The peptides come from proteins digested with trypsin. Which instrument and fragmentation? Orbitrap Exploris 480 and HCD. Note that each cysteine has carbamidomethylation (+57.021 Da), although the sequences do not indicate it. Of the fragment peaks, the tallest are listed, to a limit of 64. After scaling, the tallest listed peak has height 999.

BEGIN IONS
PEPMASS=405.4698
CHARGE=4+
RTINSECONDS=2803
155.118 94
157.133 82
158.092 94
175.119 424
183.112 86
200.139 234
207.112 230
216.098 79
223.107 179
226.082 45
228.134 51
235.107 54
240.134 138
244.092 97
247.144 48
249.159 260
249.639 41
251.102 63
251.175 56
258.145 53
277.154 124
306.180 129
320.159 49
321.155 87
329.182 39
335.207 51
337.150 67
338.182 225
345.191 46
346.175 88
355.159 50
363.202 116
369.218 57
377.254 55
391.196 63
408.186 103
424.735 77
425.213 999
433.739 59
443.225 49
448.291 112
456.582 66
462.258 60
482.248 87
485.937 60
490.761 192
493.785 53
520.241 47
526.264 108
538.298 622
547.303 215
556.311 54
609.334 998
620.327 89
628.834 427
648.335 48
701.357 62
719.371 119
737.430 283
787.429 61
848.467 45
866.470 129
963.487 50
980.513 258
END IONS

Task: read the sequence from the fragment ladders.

Precursor record: m/z 405.4698 | charge 4+ | neutral mass 1617.850 Da.

y series | from C-terminus | start H2O + H+ (19.018):
y1 175.119: +156.101 = R
y2 338.182: +163.063 = Y
y3 425.213: +87.031 = S
y4 538.298: +113.085 = L/I
y5 609.334: +71.036 = A
y6 737.430: +128.096 = K
y7 866.470: +129.040 = E
y8 980.513: +114.043 = N
From the last y ion up to MH+: 638.34 = a gap (residues unknown)

b series, read from the N-terminus, beginning at a proton (1.007):
b2 235.107: +234.100 = a gap that may be A + Y, or F + S, or H + P (this step gives no order)
b3 363.202: +128.095 = K
b4 526.264: +163.062 = Y

Between the cleavages of b 526.264 and y 980.513, by the precursor mass: 113.09 = L/I

Combined: [gap 234.100]KYLNEKALSYR. These steps give only the mass of each gap. Mass does not tell L from I, so L stands for either.

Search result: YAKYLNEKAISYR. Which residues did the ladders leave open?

YA accounts for the 234.100 gap (calc. 234.100).
Its calculated mass is 1617.851 Da, and the precursor gives 1617.850.

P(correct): 99%
Labelled peaks:
175.119: y1
338.182: y2
425.213: y3
538.298: y4
609.334: y5
737.430: y6
369.218: y6(2+)
866.470: y7
433.739: y7(2+)
980.513: y8
490.761: y8(2+)
547.303: y9(2+)
628.834: y10(2+)
462.258: y11(3+)
485.937: y12(3+)
235.107: b2
363.202: b3
526.264: b4
482.248: b12(3+)
158.092: y1-17
321.155: y2-17
408.186: y3-17
848.467: y7-18
424.735: y7-18(2+)
963.487: y8-17
620.327: y10-17(2+)
345.191: b3-18
346.175: b3-17
207.112: a2
335.207: a3
200.139: internal AK
216.098: internal NE-28
223.107: internal SY-28
226.082: internal NE-18
228.134: internal LN
240.134: internal EK-18
244.092: internal NE
249.159: internal YL-28
251.102: internal SY
258.145: internal EK
277.154: internal YL
329.182: internal EKA
391.196: internal YLN
443.225: internal NEKA
520.241: internal YLNE